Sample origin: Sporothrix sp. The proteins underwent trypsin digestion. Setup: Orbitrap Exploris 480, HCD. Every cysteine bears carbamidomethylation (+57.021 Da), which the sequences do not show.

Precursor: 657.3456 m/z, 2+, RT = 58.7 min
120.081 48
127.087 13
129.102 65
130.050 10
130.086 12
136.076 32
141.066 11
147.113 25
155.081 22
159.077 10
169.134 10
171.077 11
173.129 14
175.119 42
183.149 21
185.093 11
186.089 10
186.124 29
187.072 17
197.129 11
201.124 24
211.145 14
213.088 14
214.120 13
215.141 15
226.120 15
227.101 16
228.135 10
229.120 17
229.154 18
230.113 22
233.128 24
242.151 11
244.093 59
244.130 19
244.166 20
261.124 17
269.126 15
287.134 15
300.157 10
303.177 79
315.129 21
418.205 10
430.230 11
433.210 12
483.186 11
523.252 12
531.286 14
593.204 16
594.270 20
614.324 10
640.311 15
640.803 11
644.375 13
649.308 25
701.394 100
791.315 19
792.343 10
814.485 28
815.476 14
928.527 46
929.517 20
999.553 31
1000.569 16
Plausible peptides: {"ADGAANLGLLDQR": "99%"}
Modified residues: none
Chemical formula: C54H92N18O20
Calculated mass: 1312.6735 Da
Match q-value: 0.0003
Residues the ladder does not order: A1-D2
Matched peaks: {"y6": 701.39, "y2": 303.18, "b3": 244.09, "y8": 928.53, "y1": 175.12, "y9": 999.55, "y7": 814.49, "b4": 315.13, "b2": 187.07, "a4": 287.13, "y4": 531.29, "y5": 644.38, "b6-NH3": 483.19, "y3": 418.21, "a2": 159.08}